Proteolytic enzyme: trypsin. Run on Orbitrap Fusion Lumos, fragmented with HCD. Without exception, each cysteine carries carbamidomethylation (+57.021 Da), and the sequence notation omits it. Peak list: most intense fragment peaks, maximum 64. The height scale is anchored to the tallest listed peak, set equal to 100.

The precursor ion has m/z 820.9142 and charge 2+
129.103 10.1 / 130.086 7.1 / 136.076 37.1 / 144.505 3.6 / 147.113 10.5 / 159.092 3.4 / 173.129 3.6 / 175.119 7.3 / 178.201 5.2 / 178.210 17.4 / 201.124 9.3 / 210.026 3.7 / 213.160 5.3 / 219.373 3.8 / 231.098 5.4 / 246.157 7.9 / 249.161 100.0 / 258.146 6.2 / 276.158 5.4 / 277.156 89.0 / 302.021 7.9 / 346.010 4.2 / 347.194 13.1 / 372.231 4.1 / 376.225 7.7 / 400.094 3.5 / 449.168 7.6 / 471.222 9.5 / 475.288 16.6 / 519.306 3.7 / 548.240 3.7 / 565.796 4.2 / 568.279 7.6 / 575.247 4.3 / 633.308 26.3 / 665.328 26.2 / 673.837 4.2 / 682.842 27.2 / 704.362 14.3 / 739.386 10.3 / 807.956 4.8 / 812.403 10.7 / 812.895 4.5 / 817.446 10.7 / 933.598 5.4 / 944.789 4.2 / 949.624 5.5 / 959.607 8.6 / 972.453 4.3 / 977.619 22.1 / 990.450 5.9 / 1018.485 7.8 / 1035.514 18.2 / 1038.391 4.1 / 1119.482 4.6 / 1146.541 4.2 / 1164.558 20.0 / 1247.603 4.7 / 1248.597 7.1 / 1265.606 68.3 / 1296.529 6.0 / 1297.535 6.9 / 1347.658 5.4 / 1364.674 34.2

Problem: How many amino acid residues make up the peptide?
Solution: 13 residues in total.

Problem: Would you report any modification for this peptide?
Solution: Yes (dioxidation on W6).

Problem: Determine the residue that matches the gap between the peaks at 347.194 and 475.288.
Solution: Gap: 128.094 | Match: lysine (K) | Residue mass: 128.095

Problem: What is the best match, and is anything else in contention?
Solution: YLVTEW(diox)LNDKAEK, strong

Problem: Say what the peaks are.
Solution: y1-H2O+ at 129.103; y1-NH3+ at 130.086; imm. Y at 136.076; y1+ at 147.113; imm. W at 159.092; VT-CO internal at 173.129; VT internal at 201.124; LV internal at 213.160; TE internal at 231.098; a2+ at 249.161; y2-H2O+ at 258.146; y2+ at 276.158; b2+ at 277.156; y3+ at 347.194; b3+ at 376.225; TEW(diox) internal at 449.168; y4+ at 475.288; VTEW(diox) internal at 548.240; EW(diox)LN internal at 575.247; y10++ at 633.308; y11-H2O++ at 673.837; y11++ at 682.842; y6+ at 704.362; y12++ at 739.386; prec-NH3++ at 812.403; y7+ at 817.446; y8-NH3+ at 1018.485; y8+ at 1035.514; y9-H2O+ at 1146.541; y9+ at 1164.558; y10-H2O+ at 1247.603; y10-H2O+ isotope at 1248.597; y10+ at 1265.606; b11-H2O+ at 1347.658; y11+ at 1364.674

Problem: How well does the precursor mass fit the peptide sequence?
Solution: The error is +2.7 ppm, given a calculated m/z of 820.9120.